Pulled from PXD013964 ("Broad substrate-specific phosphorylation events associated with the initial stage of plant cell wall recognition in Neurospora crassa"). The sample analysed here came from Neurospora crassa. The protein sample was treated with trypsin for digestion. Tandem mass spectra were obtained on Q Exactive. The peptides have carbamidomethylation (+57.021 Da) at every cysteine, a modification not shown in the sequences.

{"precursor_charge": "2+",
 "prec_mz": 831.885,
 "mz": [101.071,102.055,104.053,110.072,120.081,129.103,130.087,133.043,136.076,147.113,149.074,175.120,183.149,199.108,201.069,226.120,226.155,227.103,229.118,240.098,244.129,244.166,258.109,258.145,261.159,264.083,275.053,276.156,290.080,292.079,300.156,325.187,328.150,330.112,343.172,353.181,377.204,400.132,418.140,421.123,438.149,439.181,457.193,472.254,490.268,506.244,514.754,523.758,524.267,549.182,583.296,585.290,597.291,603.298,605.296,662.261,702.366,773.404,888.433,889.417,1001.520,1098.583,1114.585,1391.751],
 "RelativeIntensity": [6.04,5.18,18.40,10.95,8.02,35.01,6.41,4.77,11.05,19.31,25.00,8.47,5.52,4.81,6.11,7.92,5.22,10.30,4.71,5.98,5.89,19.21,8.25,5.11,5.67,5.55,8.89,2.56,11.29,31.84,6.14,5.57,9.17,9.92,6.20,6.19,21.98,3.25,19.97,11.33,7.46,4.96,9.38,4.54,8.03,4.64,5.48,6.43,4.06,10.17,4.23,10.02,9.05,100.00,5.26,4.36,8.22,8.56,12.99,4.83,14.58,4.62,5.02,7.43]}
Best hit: MCEQILDAVPETEK (very high)
Elemental formula: C69H115N17O26S2
Intensity explained: 66%
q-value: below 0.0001
Protein: Uricase (NCU07853, Q7SBV5)
Position in protein: 234-247
Taxon: Neurospora crassa
Residues the ladder does not order: M1-C2
Peak assignments: Imm-Q = 101.071, Imm-E = 102.055, Imm-M = 104.053, y1-H2O = 129.103, y1-NH3 = 130.087, Imm-C(cam) = 133.043, y1 = 147.113, PE-CO internal = 199.108, PE internal = 227.103, LD internal = 229.118, EQ-H2O internal = 240.098, EQ internal = 258.109, y2-H2O = 258.145, a2 = 264.083, y2 = 276.156, CE internal = 290.080, b2 = 292.079, LDA internal = 300.156, PET internal = 328.150, y3 = 377.204, CEQ-H2O internal = 400.132, CEQ internal = 418.140, b3 = 421.123, PETE internal = 457.193, y4 = 506.244, b4 = 549.182, y5-H2O = 585.290, y5 = 603.298, b5 = 662.261, y6 = 702.366, y7 = 773.404, y8 = 888.433, y9 = 1001.520, y10 = 1114.585